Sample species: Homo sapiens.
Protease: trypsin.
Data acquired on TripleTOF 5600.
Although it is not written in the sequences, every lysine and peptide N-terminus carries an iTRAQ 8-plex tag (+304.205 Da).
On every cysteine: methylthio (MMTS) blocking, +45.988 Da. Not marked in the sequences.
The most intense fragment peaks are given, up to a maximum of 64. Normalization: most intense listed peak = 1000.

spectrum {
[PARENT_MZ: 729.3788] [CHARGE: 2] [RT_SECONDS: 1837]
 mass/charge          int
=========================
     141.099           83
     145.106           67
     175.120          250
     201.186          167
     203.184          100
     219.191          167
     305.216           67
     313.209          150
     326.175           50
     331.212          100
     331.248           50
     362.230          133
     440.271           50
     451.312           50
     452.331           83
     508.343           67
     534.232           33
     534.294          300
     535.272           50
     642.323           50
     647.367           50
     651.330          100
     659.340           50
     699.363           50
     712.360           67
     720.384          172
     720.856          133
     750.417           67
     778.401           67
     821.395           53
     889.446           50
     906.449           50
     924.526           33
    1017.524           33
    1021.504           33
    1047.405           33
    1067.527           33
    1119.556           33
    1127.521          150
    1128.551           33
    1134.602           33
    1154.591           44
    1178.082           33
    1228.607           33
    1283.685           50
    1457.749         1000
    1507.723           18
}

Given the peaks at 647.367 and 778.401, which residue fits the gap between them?
The gap amounts to 131.034; the matching residue is methionine (M) at residue mass 131.040.

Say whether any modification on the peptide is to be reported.
None.

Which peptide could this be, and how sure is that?
GGDLMAYDRR, good

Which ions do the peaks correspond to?
- 175.12: y1 +R
- 362.23: b1 +G
- 647.37: b4 +GDL
- 778.40: b5 +M
- 1127.52: b8 +AYD
- 642.32: b9++ +R
- 313.21: y2-H2O
- 906.45: y7-H2O
- 1021.50: y8-H2O
- 720.38: p-H2O++
- 720.86: p-NH3++
- 1457.75: p